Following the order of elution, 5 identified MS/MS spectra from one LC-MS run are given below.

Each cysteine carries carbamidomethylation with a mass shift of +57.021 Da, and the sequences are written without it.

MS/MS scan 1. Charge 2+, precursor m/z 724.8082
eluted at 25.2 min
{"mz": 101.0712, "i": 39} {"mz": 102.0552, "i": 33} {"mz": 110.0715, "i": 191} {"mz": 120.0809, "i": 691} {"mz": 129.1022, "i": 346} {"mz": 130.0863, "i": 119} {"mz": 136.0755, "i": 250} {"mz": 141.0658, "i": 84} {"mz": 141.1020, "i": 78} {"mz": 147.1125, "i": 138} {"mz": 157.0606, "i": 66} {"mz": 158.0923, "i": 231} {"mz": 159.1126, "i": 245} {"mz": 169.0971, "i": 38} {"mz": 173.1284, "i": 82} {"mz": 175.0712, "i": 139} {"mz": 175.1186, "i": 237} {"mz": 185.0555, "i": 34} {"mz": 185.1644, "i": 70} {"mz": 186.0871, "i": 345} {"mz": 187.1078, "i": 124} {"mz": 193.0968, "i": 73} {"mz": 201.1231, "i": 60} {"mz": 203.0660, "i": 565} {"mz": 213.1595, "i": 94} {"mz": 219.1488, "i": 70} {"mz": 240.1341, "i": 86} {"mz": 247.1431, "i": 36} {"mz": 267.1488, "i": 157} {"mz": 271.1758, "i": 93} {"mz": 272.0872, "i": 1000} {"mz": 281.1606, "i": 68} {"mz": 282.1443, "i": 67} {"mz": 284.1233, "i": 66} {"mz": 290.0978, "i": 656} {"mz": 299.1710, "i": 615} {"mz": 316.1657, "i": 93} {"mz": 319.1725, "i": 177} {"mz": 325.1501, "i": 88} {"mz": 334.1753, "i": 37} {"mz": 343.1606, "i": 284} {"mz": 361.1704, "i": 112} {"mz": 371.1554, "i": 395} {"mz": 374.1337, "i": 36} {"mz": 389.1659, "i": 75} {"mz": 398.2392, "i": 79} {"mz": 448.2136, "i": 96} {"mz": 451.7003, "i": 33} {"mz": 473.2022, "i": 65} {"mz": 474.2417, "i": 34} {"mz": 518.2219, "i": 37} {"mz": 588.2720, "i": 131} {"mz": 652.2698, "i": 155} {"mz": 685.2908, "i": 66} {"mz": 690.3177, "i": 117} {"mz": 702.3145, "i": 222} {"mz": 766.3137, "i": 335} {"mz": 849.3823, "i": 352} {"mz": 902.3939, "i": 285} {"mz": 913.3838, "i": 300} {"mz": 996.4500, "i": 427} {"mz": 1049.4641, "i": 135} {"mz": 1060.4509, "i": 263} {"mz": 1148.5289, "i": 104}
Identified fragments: 175.1186 -> y1 +R, 319.1725 -> y3 +GS, 448.2136 -> y4 +E, 652.2698 -> y6 +GM[Oxidation], 766.3137 -> y7 +N, 913.3838 -> y8 +F, 1060.4509 -> y9 +F, 203.0660 -> b2 +SD, 290.0978 -> b3 +S, 389.1659 -> b4 +V, 158.0923 -> y1-17, 588.2720 -> y6-64, 702.3145 -> y7-64, 849.3823 -> y8-64, 996.4500 -> y9-64, 185.0555 -> b2-18, 272.0872 -> b3-18, 371.1554 -> b4-18, 518.2219 -> b5-18, 175.0712 -> a2, 361.1704 -> a4, 159.1126 -> int(SV-28), 169.0971 -> int(SV-18), 187.1078 -> int(SV), 219.1488 -> int(VF-28), 247.1431 -> int(VF), 316.1657 -> int(SVF-18), 334.1753 -> int(SVF), 102.0552 -> immonium E, 120.0809 -> immonium F
Best candidate: SDSVFFNGM[Oxidation]EGSR (confidence 99%)
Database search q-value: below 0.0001
Order not fixed by the main ion series: S1-D2, G8-M9, G11-S12

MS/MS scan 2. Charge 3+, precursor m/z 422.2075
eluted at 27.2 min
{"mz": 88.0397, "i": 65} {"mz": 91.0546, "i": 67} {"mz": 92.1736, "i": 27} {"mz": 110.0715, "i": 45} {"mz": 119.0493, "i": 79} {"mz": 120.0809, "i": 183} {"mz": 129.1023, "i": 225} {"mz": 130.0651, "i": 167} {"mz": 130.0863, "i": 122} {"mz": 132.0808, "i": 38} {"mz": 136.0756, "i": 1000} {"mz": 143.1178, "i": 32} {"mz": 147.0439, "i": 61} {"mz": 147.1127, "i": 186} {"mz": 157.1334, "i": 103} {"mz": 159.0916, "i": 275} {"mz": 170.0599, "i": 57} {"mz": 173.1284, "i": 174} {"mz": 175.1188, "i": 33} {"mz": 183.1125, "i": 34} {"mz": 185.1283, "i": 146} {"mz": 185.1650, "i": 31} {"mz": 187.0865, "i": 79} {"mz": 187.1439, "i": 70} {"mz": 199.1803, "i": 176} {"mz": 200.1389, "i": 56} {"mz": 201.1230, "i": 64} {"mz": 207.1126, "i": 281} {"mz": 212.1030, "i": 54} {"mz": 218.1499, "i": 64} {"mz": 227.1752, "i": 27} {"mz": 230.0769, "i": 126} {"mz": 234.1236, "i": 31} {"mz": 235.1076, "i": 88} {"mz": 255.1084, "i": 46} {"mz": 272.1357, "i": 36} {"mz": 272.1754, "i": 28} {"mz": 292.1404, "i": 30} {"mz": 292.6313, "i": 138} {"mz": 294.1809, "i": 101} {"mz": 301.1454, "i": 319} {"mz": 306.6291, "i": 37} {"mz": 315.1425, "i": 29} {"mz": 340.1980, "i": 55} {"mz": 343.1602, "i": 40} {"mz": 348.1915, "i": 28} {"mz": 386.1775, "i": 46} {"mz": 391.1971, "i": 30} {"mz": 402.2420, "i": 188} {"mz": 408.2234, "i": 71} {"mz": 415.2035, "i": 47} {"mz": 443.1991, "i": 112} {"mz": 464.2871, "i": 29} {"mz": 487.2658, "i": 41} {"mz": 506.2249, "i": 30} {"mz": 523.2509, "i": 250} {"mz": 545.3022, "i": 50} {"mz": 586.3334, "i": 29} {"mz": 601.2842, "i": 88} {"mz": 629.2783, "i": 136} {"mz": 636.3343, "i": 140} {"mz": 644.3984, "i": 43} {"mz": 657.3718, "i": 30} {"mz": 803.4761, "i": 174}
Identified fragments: 147.1127 -> y1 +K, 294.1809 -> y2 +F, 408.2234 -> y3 +N, 523.2509 -> y4 +D, 636.3343 -> y5 +I, 272.1357 -> b2 +DR, 386.1775 -> b3 +N, 443.1991 -> b4 +G, 629.2783 -> b5 +W, 315.1425 -> b5^2, 129.1023 -> y1-18, 130.0863 -> y1-17, 391.1971 -> y3-17, 506.2249 -> y4-17, 255.1084 -> b2-17, 306.6291 -> b5-17^2, 88.0397 -> a1, 415.2035 -> a4, 601.2842 -> a5, 343.1602 -> int(IDN), 120.0809 -> immonium F, 159.0916 -> immonium W
Best candidate: DRNGWIDNFK (confidence 99%)
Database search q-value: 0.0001
Order not fixed by the main ion series: D1-R2

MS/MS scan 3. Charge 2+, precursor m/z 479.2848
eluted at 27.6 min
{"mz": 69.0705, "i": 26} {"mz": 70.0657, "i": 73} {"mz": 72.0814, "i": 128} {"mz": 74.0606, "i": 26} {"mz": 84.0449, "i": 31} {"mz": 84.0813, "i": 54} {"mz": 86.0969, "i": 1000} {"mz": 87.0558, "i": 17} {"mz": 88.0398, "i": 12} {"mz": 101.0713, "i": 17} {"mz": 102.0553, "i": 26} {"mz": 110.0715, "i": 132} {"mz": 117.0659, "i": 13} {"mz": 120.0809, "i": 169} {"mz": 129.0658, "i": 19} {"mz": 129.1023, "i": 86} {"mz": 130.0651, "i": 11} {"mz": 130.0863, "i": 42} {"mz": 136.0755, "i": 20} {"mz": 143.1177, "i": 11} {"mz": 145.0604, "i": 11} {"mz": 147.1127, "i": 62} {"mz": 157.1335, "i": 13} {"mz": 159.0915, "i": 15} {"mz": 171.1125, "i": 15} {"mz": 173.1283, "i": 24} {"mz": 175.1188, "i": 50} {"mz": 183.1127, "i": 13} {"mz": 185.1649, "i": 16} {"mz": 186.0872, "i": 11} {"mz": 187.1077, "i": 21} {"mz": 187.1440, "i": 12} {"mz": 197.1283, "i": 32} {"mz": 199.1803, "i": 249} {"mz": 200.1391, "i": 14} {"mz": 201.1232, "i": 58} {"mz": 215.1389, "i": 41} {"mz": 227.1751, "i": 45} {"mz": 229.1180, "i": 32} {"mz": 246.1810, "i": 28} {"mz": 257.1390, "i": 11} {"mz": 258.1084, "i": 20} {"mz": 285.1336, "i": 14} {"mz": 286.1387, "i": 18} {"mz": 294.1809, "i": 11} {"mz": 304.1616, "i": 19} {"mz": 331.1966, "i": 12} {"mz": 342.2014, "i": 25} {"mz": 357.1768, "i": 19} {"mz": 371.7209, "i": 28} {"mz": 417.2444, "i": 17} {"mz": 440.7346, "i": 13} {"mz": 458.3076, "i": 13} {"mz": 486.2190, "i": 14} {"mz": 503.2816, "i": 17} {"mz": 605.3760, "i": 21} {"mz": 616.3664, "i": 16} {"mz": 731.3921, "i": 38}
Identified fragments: 147.1127 -> y1 +K, 246.1810 -> y2 +V, 503.2816 -> y5 +GAE, 616.3664 -> y6 +L, 731.3921 -> y7 +D, 227.1751 -> b2 +II, 342.2014 -> b3 +D, 129.1023 -> y1-18, 130.0863 -> y1-17, 199.1803 -> a2, 101.0713 -> int(GA-28), 129.0658 -> int(GA), 143.1177 -> int(LG-28), 171.1125 -> int(LG), 201.1232 -> int(ID-28), 229.1180 -> int(ID), 258.1084 -> int(GAE), 286.1387 -> int(DLG), 357.1768 -> int(DLGA), 72.0814 -> immonium V, 84.0449 -> immonium E-18, 84.0813 -> immonium K-17, 86.0969 -> immonium L/I, 88.0398 -> immonium D, 102.0553 -> immonium E
Best candidate: IIDLGAEVK (confidence 99%)
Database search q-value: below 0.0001
Order not fixed by the main ion series: G5-E7

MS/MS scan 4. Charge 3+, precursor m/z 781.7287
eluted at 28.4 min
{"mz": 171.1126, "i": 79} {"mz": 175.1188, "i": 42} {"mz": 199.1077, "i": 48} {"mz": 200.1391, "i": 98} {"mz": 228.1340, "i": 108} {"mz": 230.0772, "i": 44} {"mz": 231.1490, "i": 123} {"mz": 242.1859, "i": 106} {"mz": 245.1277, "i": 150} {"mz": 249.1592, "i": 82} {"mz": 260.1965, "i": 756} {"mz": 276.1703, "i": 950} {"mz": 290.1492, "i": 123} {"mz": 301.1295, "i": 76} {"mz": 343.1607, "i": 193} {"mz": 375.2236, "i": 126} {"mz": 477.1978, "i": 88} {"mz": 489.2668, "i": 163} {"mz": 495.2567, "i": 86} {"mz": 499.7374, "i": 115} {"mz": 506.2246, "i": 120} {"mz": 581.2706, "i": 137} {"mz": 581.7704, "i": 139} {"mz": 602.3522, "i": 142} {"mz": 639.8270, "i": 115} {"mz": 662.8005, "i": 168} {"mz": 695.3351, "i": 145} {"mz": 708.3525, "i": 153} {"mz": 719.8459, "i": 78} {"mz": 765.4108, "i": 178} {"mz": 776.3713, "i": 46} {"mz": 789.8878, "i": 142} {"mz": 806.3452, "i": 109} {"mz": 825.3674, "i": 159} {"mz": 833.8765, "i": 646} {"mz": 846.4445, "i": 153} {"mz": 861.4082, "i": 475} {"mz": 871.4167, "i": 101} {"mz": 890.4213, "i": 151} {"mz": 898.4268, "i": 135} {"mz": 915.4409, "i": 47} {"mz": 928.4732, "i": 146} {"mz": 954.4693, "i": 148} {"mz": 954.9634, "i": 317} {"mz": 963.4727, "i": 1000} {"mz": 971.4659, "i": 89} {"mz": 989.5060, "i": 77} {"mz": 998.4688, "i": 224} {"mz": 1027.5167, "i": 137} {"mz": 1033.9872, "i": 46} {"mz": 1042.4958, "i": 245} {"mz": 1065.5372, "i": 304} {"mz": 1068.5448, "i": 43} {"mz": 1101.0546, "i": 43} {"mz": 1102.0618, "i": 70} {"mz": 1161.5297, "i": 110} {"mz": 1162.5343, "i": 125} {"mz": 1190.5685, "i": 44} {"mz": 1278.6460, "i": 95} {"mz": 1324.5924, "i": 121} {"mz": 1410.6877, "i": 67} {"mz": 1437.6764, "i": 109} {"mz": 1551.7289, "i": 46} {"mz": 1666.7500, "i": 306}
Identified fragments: 260.1965 -> y2 +IK, 375.2236 -> y3 +D, 489.2668 -> y4 +N, 602.3522 -> y5 +L, 765.4108 -> y6 +Y, 928.4732 -> y7 +Y, 1065.5372 -> y8 +H, 963.4727 -> y15^2, 1027.5167 -> y16^2 +K, 1101.0546 -> y17^2 +F, 290.1492 -> b3 +AAF, 1278.6460 -> b11, 639.8270 -> b11^2, 708.3525 -> b12^2 +H, 789.8878 -> b13^2 +Y, 871.4167 -> b14^2 +Y, 1042.4958 -> b17^2 +LND, 242.1859 -> y2-18, 954.4693 -> y15-18^2, 954.9634 -> y15-17^2, 1033.9872 -> b17-17^2, 171.1126 -> int(PT-28), 199.1077 -> int(PT), 200.1391 -> int(LN-28), 228.1340 -> int(LN), 230.0772 -> int(ND), 276.1703 -> int(FK), 301.1295 -> int(HY), 343.1607 -> int(LND), 477.1978 -> int(PTYD), 506.2246 -> int(YLND)
Best candidate: AAFKPTYDRLDHYYLNDIK (confidence 99%)
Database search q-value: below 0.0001
Order not fixed by the main ion series: P5-D11, I18-K19

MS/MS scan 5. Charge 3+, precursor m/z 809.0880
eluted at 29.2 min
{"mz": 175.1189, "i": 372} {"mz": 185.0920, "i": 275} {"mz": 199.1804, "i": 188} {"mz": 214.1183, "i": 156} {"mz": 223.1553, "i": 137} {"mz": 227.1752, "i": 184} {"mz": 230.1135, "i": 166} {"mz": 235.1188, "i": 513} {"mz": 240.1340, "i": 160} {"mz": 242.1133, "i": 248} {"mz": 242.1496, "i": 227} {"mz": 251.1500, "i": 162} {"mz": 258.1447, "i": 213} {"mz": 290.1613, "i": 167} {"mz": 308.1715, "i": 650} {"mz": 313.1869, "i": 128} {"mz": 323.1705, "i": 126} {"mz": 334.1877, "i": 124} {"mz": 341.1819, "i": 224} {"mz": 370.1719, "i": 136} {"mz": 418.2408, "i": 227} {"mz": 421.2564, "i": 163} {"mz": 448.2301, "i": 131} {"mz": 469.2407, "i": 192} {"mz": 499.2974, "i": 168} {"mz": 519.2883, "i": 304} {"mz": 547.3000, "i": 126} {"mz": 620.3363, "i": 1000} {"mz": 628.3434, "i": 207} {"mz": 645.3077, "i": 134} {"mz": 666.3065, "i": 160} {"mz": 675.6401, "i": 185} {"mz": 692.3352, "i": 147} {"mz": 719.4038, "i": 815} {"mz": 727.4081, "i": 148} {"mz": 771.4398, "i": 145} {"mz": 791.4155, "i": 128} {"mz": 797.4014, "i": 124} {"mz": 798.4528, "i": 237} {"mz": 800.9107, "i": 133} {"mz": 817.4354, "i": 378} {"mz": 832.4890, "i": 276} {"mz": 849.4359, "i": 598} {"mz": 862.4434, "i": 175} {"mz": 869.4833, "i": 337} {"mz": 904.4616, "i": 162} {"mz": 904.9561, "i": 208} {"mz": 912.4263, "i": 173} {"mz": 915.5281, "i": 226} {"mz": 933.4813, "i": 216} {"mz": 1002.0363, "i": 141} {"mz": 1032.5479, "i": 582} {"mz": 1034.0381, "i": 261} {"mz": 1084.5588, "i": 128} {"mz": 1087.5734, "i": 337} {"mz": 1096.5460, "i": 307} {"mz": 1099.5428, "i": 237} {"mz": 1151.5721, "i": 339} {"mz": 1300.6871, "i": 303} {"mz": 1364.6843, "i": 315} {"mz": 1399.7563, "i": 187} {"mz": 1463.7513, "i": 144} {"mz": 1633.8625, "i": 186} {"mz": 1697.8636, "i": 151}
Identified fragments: 175.1189 -> y1 +R, 418.2408 -> y4 +GSV, 519.2883 -> y5 +T, 620.3363 -> y6 +T, 719.4038 -> y7 +V, 832.4890 -> y8 +I, 1151.5721 -> y11 +GDM[Oxidation], 1364.6843 -> y13 +NV, 1463.7513 -> y14 +V, 800.9107 -> y15^2 +H, 1697.8636 -> y16 +P, 849.4359 -> y16^2, 1034.0381 -> y20^2, 1084.5588 -> y21^2 +T, 258.1447 -> b3 +VGT, 915.5281 -> y9-64, 1087.5734 -> y11-64, 1300.6871 -> y13-64, 1399.7563 -> y14-64, 1633.8625 -> y16-64, 817.4354 -> y16-64^2, 904.4616 -> y17-18^2, 904.9561 -> y17-17^2, 1002.0363 -> y20-64^2, 240.1340 -> b3-18, 341.1819 -> b4-18, 469.2407 -> b6-18, 214.1183 -> int(VN), 230.1135 -> int(TGA), 235.1188 -> int(PH), 242.1496 -> int(IQ), 313.1869 -> int(AIQ), 334.1877 -> int(PHV), 448.2301 -> int(PHVN), 547.3000 -> int(PHVNV)
Best candidate: VGTTGAIQPHVNVGDM[Oxidation]IVTTGSVR (confidence 99%)
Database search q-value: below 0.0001
Order not fixed by the main ion series: V1-T3, G5-Q8, N12-V13, G14-M16, G21-V23

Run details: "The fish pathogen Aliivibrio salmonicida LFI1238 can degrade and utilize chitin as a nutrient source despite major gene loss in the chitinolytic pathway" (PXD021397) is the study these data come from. Sample organism: Aliivibrio salmonicida LFI1238. Recorded for this sample: strain: LFI1238; medium: minimal medium with 1% beta-chitin as sole carbon source; time: mid-exponential phase. Enzyme used for proteolysis: trypsin. Spectra were acquired by HCD fragmentation; the instrument was Q Exactive.